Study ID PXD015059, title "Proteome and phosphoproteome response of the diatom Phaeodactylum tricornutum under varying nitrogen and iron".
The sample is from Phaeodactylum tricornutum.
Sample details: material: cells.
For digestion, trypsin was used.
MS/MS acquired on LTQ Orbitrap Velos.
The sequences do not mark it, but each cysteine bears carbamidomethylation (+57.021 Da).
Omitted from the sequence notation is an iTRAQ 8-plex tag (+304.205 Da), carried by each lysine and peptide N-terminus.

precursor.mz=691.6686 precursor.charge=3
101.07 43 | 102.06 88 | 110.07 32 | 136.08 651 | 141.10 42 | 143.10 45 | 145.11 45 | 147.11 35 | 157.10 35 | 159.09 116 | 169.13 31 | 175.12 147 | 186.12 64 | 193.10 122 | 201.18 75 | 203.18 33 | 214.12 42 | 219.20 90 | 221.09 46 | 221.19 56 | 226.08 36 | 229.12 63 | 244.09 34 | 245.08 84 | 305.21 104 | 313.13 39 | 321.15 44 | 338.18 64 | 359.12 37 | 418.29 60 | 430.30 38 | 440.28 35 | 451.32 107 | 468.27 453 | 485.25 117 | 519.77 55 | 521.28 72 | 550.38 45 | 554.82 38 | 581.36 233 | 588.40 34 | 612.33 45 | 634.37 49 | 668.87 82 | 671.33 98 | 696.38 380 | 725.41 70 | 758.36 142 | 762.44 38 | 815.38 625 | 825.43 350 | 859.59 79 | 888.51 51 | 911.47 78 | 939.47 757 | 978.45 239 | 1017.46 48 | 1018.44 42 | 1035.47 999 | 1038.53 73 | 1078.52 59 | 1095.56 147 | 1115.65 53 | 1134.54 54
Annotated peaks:
- y(1) +R, 175.12
- y(2) +Y, 338.18
- y(3) +F, 485.25
- y(4) +W, 671.33
- y(5) +S, 758.36
- y(6) +G, 815.38
- y(7) +Y, 978.45
- y(8) +G, 1035.47
- y(9) +V, 1134.54
- b(1) +Y, 468.27
- b(2) +L, 581.36
- b(3) +D, 696.38
- b(4) +E, 825.43
- b(5) +N, 939.47
- b(6) +V, 1038.53
- b(7) +G, 1095.56
- y(2)-17, 321.15
- y(8)-18, 1017.46
- y(8)-17, 1018.44
- b(7)-17, 1078.52
- a(1), 440.28
- a(5), 911.47
- internal VG, 157.10
- internal NV-28, 186.12
- internal GY-28, 193.10
- internal NV, 214.12
- internal GY, 221.09
- internal EN-18, 226.08
- internal LD, 229.12
- internal EN, 244.09
- internal DE, 245.08
- internal DEN, 359.12
- immonium E, 102.06
- immonium Y, 136.08
- immonium W, 159.09
- intact tag, 305.21
Peptide call: YLDENVGYGSWFYR
Reliability: 99%
Alternatives: n/a
Mods: only the fixed ones; Precursor mass error: -5.1 ppm; Explained intensity: 82%; Cleavages seen: 13 of 13; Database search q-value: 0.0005; Taxon: Phaeodactylum tricornutum; Order not shown by the fragments: none